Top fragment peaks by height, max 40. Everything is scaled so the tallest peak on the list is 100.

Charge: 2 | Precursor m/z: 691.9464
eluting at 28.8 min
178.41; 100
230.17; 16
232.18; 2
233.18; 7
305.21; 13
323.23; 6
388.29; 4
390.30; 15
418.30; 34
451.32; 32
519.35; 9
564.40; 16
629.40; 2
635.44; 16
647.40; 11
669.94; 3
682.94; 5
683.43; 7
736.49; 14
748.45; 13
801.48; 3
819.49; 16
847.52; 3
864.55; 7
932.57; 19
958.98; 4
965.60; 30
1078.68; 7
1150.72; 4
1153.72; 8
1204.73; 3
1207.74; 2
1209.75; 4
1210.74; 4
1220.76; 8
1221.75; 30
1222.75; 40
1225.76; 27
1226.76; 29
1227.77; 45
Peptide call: (+304.21)-ITQTALK(+304.21) (99%)
PTMs: a TMTpro tag on the N-terminus and a TMTpro tag on K7 | Formula: C50[13C]14H113N11[15N]4O17 | Theoretical neutral mass: 1381.8790 Da | Intensity explained: 43% | Backbone bonds with an ion: 6 of 6 | Protein's organism: Homo sapiens
Fragment assignments:
- 451.32: y1+
- 564.40: y2+
- 635.44: y3+
- 736.49: y4+
- 864.55: y5+
- 965.60: y6+
- 418.30: b1+
- 519.35: b2+
- 647.40: b3+
- 748.45: b4+
- 819.49: b5+
- 932.57: b6+
- 847.52: y5-NH3+
- 629.40: b3-H2O+
- 801.48: b5-H2O+
- 390.30: a1+
- 682.94: precursor-H2O++
- 683.43: precursor-NH3++
- 305.21: cleaved tag

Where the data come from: The sample was taken from Homo sapiens. Digestion was done with trypsin. Measured on Orbitrap Fusion Lumos (HCD).